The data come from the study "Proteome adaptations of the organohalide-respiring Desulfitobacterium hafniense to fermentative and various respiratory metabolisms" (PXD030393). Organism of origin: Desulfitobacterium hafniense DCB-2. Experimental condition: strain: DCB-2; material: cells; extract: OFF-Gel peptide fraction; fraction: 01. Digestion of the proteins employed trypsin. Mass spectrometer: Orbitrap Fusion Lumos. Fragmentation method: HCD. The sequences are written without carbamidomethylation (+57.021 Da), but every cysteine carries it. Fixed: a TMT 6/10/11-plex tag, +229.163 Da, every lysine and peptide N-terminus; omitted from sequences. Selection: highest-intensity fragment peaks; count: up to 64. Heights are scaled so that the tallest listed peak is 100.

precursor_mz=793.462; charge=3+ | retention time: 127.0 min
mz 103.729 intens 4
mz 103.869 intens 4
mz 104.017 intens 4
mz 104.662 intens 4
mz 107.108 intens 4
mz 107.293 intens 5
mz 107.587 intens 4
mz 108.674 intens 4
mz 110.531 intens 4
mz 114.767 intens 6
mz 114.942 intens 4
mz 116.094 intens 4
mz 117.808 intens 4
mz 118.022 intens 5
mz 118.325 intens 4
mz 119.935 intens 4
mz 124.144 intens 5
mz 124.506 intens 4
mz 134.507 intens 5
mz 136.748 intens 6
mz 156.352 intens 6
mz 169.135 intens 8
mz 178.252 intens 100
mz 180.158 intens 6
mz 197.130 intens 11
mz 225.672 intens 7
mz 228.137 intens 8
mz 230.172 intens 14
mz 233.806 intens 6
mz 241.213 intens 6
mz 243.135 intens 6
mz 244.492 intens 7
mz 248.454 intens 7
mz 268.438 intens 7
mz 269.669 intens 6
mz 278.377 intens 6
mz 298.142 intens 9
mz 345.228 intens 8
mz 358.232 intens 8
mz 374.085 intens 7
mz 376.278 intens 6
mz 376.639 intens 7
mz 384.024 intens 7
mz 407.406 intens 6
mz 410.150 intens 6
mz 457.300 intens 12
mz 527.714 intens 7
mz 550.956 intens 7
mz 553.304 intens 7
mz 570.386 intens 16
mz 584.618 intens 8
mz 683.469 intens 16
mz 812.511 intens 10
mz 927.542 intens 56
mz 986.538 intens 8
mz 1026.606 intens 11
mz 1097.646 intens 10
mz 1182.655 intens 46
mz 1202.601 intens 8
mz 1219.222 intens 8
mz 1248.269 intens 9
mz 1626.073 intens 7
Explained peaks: y(3) +LGR 345.23, y(9) 986.54, y(11) +PV 1182.66, b(1) +Q 358.23, b(2) +V 457.30, b(3) +I 570.39, b(4) +L 683.47, b(5) +E 812.51, b(6) +D 927.54, b(7) +V 1026.61, b(8) +A 1097.65, int(PVENI) 553.30, cleaved tag 230.17
Candidate: QVILEDVAVPVENIVGELGR
Estimated confidence: almost certain
Not ruled out: none in contention
Modified residues: only the fixed ones | Molecular formula: C103[13C]4H181N26[15N]O33 | Explained intensity: 36% | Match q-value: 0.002 | Organism: Desulfitobacterium hafniense | Neutral mass: 2377.364 Da